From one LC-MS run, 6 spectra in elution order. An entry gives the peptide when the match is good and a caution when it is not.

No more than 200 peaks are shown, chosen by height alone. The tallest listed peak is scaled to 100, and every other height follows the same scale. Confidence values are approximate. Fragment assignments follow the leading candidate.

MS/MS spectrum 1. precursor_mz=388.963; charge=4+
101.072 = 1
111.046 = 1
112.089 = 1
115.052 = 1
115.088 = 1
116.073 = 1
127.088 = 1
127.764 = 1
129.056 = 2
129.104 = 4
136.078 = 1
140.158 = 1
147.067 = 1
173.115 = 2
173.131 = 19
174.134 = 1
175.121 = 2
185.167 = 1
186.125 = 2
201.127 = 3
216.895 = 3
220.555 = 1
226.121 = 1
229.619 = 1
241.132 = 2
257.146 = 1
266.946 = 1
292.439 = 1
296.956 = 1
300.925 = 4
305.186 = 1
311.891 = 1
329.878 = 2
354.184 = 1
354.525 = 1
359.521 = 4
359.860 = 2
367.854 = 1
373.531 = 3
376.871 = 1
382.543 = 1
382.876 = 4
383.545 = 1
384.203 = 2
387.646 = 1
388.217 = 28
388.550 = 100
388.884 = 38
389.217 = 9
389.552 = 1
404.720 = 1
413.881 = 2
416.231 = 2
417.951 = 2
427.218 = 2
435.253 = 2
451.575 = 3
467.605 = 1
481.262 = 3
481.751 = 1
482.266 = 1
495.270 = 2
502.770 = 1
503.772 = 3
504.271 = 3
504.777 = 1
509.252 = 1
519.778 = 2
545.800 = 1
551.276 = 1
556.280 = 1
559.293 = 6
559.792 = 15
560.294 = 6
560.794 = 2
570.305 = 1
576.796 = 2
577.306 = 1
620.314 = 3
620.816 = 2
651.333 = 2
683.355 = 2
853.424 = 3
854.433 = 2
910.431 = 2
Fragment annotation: a2 = 173.131; y1-H2O = 129.104; y11^2 = 620.314; b2 = 201.127; y12^3 = 451.575; y5-H2O = 481.262; y8 = 853.424; b12-H2O^2 = 651.333; y11^2 13C = 620.816; y9^2 = 519.778; y8 13C = 854.433; y11^3 = 413.881; y5-H2O^2 = 241.132; y10^2 = 576.796; y8^2 = 427.218; a2 13C = 174.134; y5-H2O 13C = 482.266; y3 = 305.186; imm(Q) = 101.072
Ranking:
  TVLSNK(+57.02)PEQGHASK: 75%
  none of these: 25%

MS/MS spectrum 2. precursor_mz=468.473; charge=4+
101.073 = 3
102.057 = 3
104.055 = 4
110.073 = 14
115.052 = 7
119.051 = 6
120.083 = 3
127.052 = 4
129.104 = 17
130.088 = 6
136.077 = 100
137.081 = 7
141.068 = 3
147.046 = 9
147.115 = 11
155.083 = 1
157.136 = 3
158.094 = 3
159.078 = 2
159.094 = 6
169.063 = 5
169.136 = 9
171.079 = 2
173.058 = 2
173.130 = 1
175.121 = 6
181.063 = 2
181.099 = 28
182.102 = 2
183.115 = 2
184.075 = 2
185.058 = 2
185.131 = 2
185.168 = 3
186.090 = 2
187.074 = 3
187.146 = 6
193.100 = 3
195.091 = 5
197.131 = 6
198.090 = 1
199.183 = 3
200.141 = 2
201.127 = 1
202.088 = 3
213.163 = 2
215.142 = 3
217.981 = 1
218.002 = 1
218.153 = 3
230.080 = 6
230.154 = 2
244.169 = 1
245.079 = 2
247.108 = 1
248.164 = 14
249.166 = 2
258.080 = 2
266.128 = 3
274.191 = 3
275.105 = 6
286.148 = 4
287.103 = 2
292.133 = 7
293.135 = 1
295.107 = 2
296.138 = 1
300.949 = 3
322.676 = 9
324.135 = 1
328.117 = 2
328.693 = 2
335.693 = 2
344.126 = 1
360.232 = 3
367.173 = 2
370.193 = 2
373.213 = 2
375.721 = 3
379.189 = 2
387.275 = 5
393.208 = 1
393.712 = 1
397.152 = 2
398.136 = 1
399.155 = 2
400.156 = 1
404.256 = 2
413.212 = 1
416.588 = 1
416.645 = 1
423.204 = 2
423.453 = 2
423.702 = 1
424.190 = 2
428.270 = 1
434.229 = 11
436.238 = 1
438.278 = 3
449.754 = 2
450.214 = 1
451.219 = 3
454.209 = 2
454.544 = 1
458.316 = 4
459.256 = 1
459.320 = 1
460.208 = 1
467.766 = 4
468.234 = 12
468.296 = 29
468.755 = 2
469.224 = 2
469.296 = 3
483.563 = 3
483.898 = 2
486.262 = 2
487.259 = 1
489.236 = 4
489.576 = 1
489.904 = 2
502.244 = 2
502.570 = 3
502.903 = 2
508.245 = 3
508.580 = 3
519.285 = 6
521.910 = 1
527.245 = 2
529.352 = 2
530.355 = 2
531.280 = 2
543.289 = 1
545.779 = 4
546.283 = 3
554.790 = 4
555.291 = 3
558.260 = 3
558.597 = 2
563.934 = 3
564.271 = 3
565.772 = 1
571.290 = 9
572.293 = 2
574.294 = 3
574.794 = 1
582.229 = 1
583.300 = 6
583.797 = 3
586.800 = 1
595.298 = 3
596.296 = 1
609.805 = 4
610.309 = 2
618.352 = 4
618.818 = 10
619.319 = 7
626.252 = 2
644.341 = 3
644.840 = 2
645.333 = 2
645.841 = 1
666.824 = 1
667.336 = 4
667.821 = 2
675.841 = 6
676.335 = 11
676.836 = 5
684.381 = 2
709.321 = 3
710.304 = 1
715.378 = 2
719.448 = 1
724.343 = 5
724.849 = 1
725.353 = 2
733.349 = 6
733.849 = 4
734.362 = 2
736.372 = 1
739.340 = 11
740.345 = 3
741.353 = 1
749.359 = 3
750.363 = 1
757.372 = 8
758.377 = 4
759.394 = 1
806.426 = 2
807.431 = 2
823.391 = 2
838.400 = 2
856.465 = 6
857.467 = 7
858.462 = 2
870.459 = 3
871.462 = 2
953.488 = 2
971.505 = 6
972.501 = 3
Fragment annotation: imm(Y) = 136.077; y1-H2O = 129.104; imm(H) = 110.073; y2 = 248.164; y4 = 434.229; y1 = 147.115; y11^2 = 618.818; y5 = 571.290; y6 = 757.372; imm(Y) 13C = 137.081; y11^2 13C = 619.319; b2 = 292.133; internal GG = 115.052; internal N(+0.98)N = 230.080; y8 = 971.505; y10^2 = 583.300; y12^2 = 675.841; y13^2 = 733.349; internal TI-CO = 187.146; internal TI-H2O = 197.131; imm(W) = 159.094; b2-NH3 = 275.105; y1-NH3 = 130.088; internal GH = 195.091; internal GE-H2O = 169.063; y13-H2O^2 = 724.343; y13^3 = 489.236; y13^2 13C = 733.849; y9^2 = 554.790; y5^2 = 286.148; y9-H2O^2 = 545.779; y11-H2O^2 = 609.805; y6 13C = 758.377; y7 = 870.459; imm(E) = 102.057; y10^2 13C = 583.797; internal TI = 215.142; y9-H2O^2 13C = 546.283; imm(Q) = 101.073; y14^3 13C = 508.580; y9^2 13C = 555.291; internal QG-CO = 158.094; internal AGH = 266.128; y8 13C = 972.501; y10-H2O^2 = 574.294; internal GE = 187.074; y14^3 = 508.245; y5 13C = 572.293; y11-H2O^2 13C = 610.309; internal GE-CO = 159.078; y6^2 = 379.189; y2-H2O = 230.154; internal GN(+0.98)N = 287.103; y9^3 = 370.193; internal QG = 186.090; y13-H2O^2 13C2 = 725.353; y2 13C = 249.166; y8^2 = 486.262; y8-H2O = 953.488; y7 13C = 871.462; internal GN(+0.98) = 173.058; internal HGE = 324.135; internal GGN(+0.98)N = 344.126; b2 13C = 293.135; y10-H2O^2 13C = 574.794; internal GHT = 296.138; y13-H2O^2 13C = 724.849
Ranking:
  YQGGN(+0.98)NAGHTIWHGETK: 55%
  YQGGNN(+0.98)AGHTIWHGETK: 40%
The site of the modification is ambiguous.
From protein: Adenylosuccinate synthetase (purA, A0A9Q3XTU7)

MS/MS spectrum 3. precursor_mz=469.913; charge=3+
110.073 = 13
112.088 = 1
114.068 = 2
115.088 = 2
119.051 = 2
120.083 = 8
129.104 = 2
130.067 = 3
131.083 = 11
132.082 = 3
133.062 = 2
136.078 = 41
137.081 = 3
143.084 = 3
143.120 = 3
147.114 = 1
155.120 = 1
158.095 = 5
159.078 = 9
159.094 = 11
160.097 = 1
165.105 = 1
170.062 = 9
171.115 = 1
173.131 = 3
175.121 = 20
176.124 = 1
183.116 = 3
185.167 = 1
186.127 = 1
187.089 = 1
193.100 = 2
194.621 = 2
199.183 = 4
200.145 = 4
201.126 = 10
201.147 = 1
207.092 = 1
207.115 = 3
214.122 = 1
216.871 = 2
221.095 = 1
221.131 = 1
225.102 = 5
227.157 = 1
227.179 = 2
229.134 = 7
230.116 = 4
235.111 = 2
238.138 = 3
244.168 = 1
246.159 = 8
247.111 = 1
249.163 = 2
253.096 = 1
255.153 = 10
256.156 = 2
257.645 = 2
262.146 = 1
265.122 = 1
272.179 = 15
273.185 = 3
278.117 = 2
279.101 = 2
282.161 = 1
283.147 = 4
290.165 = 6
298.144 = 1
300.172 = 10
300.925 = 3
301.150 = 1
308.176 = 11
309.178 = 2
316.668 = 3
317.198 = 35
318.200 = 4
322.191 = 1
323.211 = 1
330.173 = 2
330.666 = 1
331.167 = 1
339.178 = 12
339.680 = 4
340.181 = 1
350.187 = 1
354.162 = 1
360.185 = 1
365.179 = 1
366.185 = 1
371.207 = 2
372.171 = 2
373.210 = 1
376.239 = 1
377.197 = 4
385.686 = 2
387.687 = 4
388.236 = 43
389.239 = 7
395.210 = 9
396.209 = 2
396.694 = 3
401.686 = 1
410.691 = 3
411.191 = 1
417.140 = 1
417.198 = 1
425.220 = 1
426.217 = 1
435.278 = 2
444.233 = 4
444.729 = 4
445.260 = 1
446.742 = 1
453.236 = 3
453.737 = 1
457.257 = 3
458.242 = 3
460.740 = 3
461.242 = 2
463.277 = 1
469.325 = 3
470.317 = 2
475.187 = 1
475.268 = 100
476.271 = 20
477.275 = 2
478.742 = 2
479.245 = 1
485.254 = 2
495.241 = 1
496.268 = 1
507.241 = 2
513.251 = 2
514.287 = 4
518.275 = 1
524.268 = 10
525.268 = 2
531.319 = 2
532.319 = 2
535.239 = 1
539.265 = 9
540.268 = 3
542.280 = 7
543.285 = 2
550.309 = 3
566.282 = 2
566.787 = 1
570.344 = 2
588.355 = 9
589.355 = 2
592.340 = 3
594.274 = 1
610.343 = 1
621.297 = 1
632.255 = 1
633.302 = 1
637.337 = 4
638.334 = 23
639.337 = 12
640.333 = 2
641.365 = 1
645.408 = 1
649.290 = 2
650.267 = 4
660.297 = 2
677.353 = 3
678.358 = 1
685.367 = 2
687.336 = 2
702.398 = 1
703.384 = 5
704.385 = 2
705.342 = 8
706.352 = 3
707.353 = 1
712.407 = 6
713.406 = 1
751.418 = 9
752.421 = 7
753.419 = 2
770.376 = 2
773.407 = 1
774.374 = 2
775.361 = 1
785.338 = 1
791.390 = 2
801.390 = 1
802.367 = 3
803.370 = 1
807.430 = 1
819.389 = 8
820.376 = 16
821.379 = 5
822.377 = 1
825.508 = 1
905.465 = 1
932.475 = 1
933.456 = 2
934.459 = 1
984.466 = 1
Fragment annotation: y5 = 475.268; y4 = 388.236; imm(Y) = 136.078; y3 = 317.198; y1 = 175.121; y5 13C = 476.271; b7 = 820.376; imm(H) = 110.073; b3 = 308.176; internal SA-CO = 131.083; b5-H2O = 524.268; y3-NH3 = 300.172; internal LS = 201.126; y6 = 588.355; internal SA = 159.078; b4 = 395.210; imm(F) = 120.083; b6 = 705.342; y2 = 246.159; b5 = 542.280; y4 13C = 389.239; y2-NH3 = 229.134; b3-H2O = 290.165; b7 13C = 821.379; y1-NH3 = 158.095; internal HS = 225.102; y7 = 703.384; b4-H2O = 377.197; a5 = 514.287; internal SAA = 230.116; y3 13C = 318.200; imm(Y) 13C = 137.081; b7-H2O = 802.367; y5-H2O = 457.257; a6 = 677.353; a2 = 143.120; y5-NH3 = 458.242; internal SF-CO = 207.115; internal LS-CO = 173.131; b7^2 = 410.691; y5^2 = 238.138; internal AA = 143.084; internal LS-H2O = 183.116; y7-H2O = 685.367; b5-H2O 13C = 525.268; internal AA-CO = 115.088; y6 13C = 589.355; internal SF = 235.111; internal IHSF = 485.254; y6-H2O = 570.344; y5 13C2 = 477.275; b5 13C = 543.285; b6-H2O = 687.336; y4^2 = 194.621; y7 13C = 704.385; b8 = 933.456; internal HSF = 372.171; internal YN(+0.98) = 279.101; y4-NH3 = 371.207; b3 13C = 309.178; y1 13C = 176.124; internal AAA = 214.122; b8 13C = 934.459; imm(R-NH3) = 112.088; b7-H2O 13C = 803.370; b7-H2O^2 = 401.686; internal HSFY = 535.239; b2 = 171.115; internal HSF-H2O = 354.162; a6 13C = 678.358; b7^2 13C = 411.191; internal HS-H2O = 207.092; b7 13C2 = 822.377; a8 = 905.465
Ranking:
  GIHSFYN(+0.98)LSAAAR: 99%
Modifications: deamidation on N7
Bonds covered: 11 of 12

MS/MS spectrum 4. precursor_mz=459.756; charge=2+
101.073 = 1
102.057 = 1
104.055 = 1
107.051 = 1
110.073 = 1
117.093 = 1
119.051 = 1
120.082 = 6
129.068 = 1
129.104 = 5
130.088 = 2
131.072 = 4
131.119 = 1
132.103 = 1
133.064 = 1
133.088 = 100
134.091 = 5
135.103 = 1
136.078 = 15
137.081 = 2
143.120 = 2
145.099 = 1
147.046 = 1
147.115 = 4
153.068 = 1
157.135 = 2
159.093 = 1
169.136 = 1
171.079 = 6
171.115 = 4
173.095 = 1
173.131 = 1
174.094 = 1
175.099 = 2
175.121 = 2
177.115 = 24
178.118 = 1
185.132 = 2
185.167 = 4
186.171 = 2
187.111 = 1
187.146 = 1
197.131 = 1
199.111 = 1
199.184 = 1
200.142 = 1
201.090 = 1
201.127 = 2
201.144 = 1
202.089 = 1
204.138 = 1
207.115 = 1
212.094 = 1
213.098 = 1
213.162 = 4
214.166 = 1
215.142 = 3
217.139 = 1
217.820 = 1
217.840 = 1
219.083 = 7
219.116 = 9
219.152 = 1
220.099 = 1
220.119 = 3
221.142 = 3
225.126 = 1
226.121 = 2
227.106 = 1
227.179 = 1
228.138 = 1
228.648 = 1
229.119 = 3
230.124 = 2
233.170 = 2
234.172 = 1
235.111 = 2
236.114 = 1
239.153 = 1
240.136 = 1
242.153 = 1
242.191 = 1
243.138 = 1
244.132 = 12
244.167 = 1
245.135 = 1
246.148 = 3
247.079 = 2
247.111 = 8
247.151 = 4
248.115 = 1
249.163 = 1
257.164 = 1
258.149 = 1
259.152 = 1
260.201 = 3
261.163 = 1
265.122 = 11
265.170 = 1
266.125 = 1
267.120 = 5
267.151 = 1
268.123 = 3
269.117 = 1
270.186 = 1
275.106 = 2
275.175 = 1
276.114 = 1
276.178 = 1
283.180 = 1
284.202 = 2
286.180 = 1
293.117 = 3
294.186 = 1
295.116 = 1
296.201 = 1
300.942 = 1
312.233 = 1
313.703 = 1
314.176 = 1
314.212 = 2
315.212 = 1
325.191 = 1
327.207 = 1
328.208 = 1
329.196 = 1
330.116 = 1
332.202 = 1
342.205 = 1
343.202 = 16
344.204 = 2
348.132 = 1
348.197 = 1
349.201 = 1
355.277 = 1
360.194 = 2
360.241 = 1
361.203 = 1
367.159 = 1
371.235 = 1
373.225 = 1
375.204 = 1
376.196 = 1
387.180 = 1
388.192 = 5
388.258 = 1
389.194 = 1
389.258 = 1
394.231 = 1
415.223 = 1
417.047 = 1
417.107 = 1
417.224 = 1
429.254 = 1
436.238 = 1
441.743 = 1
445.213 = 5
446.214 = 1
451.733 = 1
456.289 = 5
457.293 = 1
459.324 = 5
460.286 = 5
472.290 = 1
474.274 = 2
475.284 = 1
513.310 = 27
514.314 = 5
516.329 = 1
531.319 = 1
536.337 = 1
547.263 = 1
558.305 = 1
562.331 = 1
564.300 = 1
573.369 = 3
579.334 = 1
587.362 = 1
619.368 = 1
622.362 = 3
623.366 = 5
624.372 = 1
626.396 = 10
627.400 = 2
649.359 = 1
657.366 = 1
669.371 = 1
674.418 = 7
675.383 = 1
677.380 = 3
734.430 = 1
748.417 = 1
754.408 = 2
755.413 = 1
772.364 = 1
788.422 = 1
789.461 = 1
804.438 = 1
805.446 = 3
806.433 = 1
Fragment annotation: y5 = 513.310; y3 = 343.202; imm(Y) = 136.078; y2 = 244.132; a2 = 265.122; y6 = 626.396; b4-H2O = 445.213; b3-H2O = 388.192; y5 13C = 514.314; y4 = 456.289; y1-H2O = 129.104; y1 = 147.115; b2 = 293.117; y6 13C = 627.400; imm(Y) 13C = 137.081; y1-NH3 = 130.088; b2-H2O = 275.106; y3 13C = 344.204; internal LGL = 284.202; y2-H2O = 226.121; a1 = 102.057; a2 13C = 266.125; y2 13C = 245.135; y6^2 = 313.703; y7 = 789.461; y2-NH3 = 227.106; b4-H2O 13C = 446.214; b3-H2O 13C = 389.194; b6-H2O = 657.366; y3-H2O = 325.191; y4 13C = 457.293; internal GLV = 270.186; b5-H2O = 558.305; y4^2 = 228.648; b6 = 675.383
Ranking:
  EYLGLVD(-18.01)K: 90%
Modifications: dehydration on D7
Bonds covered: 7 of 7

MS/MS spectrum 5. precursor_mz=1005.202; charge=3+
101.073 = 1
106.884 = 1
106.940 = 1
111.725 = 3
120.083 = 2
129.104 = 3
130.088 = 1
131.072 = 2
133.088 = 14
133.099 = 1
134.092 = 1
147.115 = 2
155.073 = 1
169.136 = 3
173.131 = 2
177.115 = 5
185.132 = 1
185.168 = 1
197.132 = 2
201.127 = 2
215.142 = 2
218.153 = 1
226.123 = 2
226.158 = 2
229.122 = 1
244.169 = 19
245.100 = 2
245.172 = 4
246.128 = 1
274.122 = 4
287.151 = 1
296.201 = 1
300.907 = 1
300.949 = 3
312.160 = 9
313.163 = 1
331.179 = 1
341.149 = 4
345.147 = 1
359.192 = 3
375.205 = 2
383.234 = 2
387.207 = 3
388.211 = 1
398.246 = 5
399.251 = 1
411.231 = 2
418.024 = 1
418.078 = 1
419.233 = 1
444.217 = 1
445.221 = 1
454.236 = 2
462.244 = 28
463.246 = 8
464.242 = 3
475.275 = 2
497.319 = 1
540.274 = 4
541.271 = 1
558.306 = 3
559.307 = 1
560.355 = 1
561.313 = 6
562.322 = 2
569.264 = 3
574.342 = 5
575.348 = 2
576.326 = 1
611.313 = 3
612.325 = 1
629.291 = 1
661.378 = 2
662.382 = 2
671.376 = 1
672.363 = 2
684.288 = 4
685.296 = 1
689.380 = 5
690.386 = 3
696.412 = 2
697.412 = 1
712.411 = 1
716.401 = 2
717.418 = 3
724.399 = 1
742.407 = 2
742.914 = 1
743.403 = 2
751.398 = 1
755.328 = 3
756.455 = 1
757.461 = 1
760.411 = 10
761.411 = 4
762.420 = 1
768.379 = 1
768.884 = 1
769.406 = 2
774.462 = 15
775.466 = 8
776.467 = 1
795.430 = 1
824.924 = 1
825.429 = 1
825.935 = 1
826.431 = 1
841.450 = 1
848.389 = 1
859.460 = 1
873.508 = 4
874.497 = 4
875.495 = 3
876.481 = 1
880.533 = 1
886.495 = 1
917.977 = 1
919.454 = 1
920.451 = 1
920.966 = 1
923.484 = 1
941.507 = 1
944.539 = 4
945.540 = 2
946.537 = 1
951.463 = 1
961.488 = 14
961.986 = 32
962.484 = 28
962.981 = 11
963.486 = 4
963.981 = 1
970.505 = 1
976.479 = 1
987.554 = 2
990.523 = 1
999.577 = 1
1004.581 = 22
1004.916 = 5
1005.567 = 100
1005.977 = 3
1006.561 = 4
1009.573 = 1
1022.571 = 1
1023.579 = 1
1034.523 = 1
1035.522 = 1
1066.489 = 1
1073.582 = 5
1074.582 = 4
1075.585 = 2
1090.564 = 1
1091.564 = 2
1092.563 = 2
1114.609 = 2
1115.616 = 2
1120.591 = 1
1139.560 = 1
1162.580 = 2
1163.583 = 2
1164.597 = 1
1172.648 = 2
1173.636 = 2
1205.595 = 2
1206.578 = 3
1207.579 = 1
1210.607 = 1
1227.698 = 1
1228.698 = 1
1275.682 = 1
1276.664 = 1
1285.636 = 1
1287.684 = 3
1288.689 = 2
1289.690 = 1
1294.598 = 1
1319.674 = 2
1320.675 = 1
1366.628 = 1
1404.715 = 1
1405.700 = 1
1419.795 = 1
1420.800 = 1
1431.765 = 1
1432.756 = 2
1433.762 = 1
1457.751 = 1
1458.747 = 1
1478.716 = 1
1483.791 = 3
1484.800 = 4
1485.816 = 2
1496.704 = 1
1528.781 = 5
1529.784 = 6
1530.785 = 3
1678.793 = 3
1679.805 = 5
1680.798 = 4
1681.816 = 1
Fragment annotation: b19-NH3^2 13C = 961.986; b19-NH3^2 13C2 = 962.484; y4 = 462.244; b8 = 774.462; b19-NH3^2 = 961.488; b19-NH3^2 13C3 = 962.981; y7 = 760.411; internal PVD = 312.160; y4 13C = 463.246; b8 13C = 775.466; b15 13C = 1529.784; y5 = 561.313; y4-CH4SO = 398.246; y6 = 689.380; y10 = 1073.582; b15 = 1528.781; b6 = 574.342; y9 = 944.539; internal PQD = 341.149; y7 13C = 761.411; y8 = 873.508; internal PQDIDD = 684.288; y14 13C = 1484.800; internal PVDVE = 540.274; y10 13C = 1074.582; internal PQDID = 569.264; y14 = 1483.791; y1-H2O = 129.104; b15 13C2 = 1530.785; internal PVDVEA = 611.313; y6 13C = 690.386; y12 = 1287.684; internal PVDV = 411.231; b5 = 475.275; y7-CH4SO = 696.412; y14^2 = 742.407; imm(F) = 120.083; y1 = 147.115; b6 13C = 575.348; b11 = 1114.609; y15-NH3^2 = 769.406; y9 13C = 945.540; b11 13C = 1115.616; y10 13C2 = 1075.585; y2-NH3 = 201.127; y12 13C = 1288.689; y5 13C = 562.322; internal LPQD = 454.236; y11 = 1172.648; b7 13C = 662.382; b7 = 661.378; y14 13C2 = 1485.816; b10 = 999.577; internal PVD 13C = 313.163; b12 13C = 1228.698; b8-H2O = 756.455; b8 13C2 = 776.467; b12 = 1227.698; y12 13C2 = 1289.690; b20^2 = 1034.523; y16-H2O^2 = 826.431; b14 = 1457.751; y7 13C2 = 762.420; y4-NH3 = 445.221; b25^2 = 1275.682; y9-CH4SO = 880.533; y7-CH4SO 13C = 697.412; y14-CH4SO 13C = 1420.800; y4-CH4SO 13C = 399.251; y23-H2O^2 = 1210.607; y9 13C2 = 946.537; y1-NH3 = 130.088; y14^2 13C = 742.914; y27-H2O^2 = 1404.715; b14 13C = 1458.747; b8-H2O 13C = 757.461; internal PQDIDD 13C = 685.296; y2 = 218.153; y14-CH4SO = 1419.795; imm(Q) = 101.073
Ranking:
  KGAAFVSLPQDIDDAPVDVEALAQVPM(+15.99)AK selected as M+2: 95%
Modifications: oxidation on M27
Bonds covered: 20 of 28

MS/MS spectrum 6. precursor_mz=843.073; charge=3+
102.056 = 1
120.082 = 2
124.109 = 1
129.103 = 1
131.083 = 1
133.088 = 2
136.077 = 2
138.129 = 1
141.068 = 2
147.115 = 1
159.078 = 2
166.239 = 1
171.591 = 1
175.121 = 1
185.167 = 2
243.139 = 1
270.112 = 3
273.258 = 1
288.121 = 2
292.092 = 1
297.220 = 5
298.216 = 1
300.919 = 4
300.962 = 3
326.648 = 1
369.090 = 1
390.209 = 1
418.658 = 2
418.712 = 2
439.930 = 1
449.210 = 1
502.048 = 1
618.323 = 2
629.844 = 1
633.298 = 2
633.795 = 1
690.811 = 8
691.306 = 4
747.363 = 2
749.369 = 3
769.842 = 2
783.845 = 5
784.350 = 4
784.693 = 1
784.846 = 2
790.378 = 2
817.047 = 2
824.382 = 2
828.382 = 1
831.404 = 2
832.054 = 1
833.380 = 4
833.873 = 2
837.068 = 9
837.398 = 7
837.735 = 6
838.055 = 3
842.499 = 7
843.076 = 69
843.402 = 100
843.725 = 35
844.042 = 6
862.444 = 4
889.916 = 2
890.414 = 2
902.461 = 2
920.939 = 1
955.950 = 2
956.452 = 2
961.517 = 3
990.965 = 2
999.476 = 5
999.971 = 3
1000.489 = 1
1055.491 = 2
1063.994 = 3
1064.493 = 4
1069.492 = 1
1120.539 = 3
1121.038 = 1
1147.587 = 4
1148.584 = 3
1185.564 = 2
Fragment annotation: parent-H2O^3 = 837.068; parent-H2O^3 13C = 837.398; parent-H2O^3 13C2 = 837.735; y18^2 = 999.476; y19^2 13C = 1064.493; y10 = 1147.587; y7 = 862.444; b3-H2O = 270.112; y19^2 = 1063.994; y6 = 749.369; y18^2 13C = 999.971; y8 = 961.517; y20^2 = 1120.539; y10 13C = 1148.584; b3 = 288.121; y21^3 = 790.378; y18-NH3^2 = 990.965; y17^2 = 955.950; y17^2 13C = 956.452; y20^3 = 747.363; y5 = 618.323; y19-NH3^2 = 1055.491; b2-H2O = 141.068; b2 = 159.078; y3 = 390.209; a2 = 131.083; y1 = 175.121; y20^2 13C = 1121.038; imm(E) = 102.056
Ranking:
  GTELESAINALQDGEVLMVENTR, carrying a calcium ion in place of two protons (+37.947 Da) at an undetermined site: 90%
From protein: Phosphoglycerate kinase (pgk, A0A9Q3SV66)

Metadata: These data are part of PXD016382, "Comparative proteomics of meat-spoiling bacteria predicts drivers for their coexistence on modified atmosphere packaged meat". Cells lysed in 8 M urea by bead beating, reduced (DTT), alkylated (chloroacetamide), trypsin digested, desalted; nanoLC C18 50 min gradient on Q Exactive HF-X, DDA, HCD, positive mode, label-free quantification. Protease for the digest: trypsin. The spectra come from Q Exactive HF-X, and fragmentation was by HCD.